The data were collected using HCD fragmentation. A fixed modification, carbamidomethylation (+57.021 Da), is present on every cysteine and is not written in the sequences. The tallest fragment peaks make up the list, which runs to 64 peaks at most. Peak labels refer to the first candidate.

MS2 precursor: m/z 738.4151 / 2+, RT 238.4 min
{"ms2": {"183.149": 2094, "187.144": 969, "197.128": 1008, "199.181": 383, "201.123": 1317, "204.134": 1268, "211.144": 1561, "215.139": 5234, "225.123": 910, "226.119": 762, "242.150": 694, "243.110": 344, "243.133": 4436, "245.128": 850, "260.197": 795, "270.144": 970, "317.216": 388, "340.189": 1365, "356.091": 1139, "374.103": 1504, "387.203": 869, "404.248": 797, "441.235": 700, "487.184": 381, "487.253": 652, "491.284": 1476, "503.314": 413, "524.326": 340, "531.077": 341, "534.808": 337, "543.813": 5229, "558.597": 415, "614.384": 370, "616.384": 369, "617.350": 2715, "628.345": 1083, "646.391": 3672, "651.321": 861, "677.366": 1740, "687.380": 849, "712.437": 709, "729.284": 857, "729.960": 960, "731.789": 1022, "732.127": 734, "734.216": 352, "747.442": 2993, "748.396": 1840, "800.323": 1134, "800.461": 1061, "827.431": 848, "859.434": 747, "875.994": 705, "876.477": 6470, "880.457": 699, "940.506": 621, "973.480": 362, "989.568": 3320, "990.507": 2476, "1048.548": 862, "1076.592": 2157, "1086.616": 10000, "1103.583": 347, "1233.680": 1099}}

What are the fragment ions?
260.197 → y(2)
646.391 → y(6)
747.442 → y(7)
876.477 → y(8)
989.568 → y(9)
1086.616 → y(10)
543.813 → y(10)++
1233.680 → y(11)
617.350 → y(11)++
243.133 → b(2)
487.253 → b(4)
534.808 → y(10)-H2O++
225.123 → b(2)-H2O
215.139 → a(2)
183.149 → internal PL-CO
211.144 → internal PL
245.128 → internal FP
270.144 → internal TPA
387.203 → internal PAFA
441.235 → internal PLET

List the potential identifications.
* EIFPLETPAFAIK (99%)